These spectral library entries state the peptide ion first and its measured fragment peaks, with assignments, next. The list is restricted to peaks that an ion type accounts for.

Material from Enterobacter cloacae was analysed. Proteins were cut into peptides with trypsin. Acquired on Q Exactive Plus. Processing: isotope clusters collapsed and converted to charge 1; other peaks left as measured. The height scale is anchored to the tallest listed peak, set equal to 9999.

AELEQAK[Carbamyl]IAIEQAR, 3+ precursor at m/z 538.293
-----
158.092 -> 469 "y1-NH3"
173.092 -> 2457 "a2"
175.119 -> 2118 "y1"
201.088 -> 2925 "b2"
246.155 -> 468 "y2"
314.172 -> 765 "b3"
371.193 -> 1099 "internal-LEQ"
374.215 -> 1922 "y3"
443.218 -> 533 "b4"
503.258 -> 6010 "y4"
571.274 -> 579 "b5"
616.343 -> 7104 "y5"
642.309 -> 1341 "b6"
687.380 -> 9999 "y6"
796.389 -> 1201 "b7-NH3"
800.467 -> 5102 "y7"
813.411 -> 798 "b7"
-----
Est. probability: 90%

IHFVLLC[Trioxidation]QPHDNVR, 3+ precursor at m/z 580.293
-----
120.081 -> 1030 "immonium F"
175.120 -> 1365 "y1"
185.165 -> 301 "internal-VL-CO"
213.160 -> 227 "internal-VL"
219.149 -> 396 "internal-FV-CO"
223.156 -> 447 "a2"
235.120 -> 371 "internal-PH"
247.145 -> 671 "internal-FV"
251.151 -> 2203 "b2"
274.188 -> 200 "y2"
285.136 -> 365 "internal-HF"
360.185 -> 192 "y6-H2O^2+"
360.230 -> 503 "internal-FVL"
384.204 -> 307 "internal-HFV"
388.232 -> 527 "y3"
398.219 -> 1543 "b3"
424.213 -> 1340 "y7-H2O^2+"
497.290 -> 958 "b4"
503.259 -> 973 "y4"
610.373 -> 794 "b5"
640.318 -> 3147 "y5"
723.458 -> 666 "b6"
737.371 -> 9999 "y6"
848.407 -> 3261 "y7-NH3"
865.427 -> 567 "y7"
1016.430 -> 308 "y8"
-----
Est. probability: 90%

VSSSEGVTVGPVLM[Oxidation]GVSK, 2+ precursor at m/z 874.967
-----
129.103 -> 1590 "y1-H2O"
147.112 -> 815 "y1"
234.145 -> 482 "y2"
240.134 -> 432 "internal-GVT-H2O"
256.129 -> 378 "b3-H2O"
258.145 -> 578 "internal-GVT"
310.212 -> 525 "internal-PVL"
318.149 -> 267 "internal-LM[Oxidation]G"
343.162 -> 378 "b4-H2O"
390.233 -> 493 "y4"
472.209 -> 424 "b5-H2O"
529.228 -> 1047 "b6-H2O"
537.270 -> 942 "y5"
547.241 -> 817 "b6"
618.314 -> 445 "a7"
628.286 -> 465 "b7-H2O"
646.309 -> 519 "b7"
650.361 -> 1313 "y6"
729.345 -> 1114 "b8-H2O"
782.475 -> 672 "y8-CH4SO"
839.499 -> 3752 "y9-CH4SO"
846.476 -> 3034 "y8"
903.497 -> 9999 "y9"
1002.568 -> 2837 "y10"
1039.618 -> 2605 "y11-CH4SO"
1085.598 -> 392 "y11-H2O"
1103.616 -> 7079 "y11"
1195.712 -> 632 "y13-CH4SO"
1202.685 -> 363 "y12"
1259.703 -> 2182 "y13"
-----
Est. probability: 90%